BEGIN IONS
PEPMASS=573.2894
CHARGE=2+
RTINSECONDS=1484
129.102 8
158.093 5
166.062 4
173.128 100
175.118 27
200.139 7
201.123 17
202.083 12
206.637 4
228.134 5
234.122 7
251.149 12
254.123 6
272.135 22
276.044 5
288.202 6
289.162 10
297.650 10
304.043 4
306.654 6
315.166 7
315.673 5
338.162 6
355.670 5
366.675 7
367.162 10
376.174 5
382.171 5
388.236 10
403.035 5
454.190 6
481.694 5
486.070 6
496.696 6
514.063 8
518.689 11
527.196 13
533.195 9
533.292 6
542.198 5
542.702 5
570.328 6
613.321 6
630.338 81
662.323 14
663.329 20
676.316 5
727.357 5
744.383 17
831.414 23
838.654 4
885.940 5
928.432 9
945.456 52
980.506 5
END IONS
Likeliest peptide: SINSNPMNIR
Confidence in the match: 99%
Theoretical neutral mass: 1144.5659 Da
Error: -1.4 ppm
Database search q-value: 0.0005
Neutral mass: 1144.564 Da
Order not fixed by the main ion series: S1-I2, P6-N8
Identified fragments:
- 175.118: y1
- 288.202: y2
- 630.338: y5
- 315.673: y5^2+
- 744.383: y6
- 831.414: y7
- 945.456: y8
- 201.123: b2
- 315.166: b3
- 158.093: y1-NH3
- 727.357: y6-NH3
- 928.432: y8-NH3
- 173.128: a2
- 200.139: internal-IN-CO
- 202.083: internal-NS
- 228.134: internal-IN

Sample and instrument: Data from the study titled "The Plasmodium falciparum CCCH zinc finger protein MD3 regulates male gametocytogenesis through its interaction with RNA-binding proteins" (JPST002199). The sample: organism: Plasmodium falciparum. enzyme=trypsin. Fragmentation was done with HCD.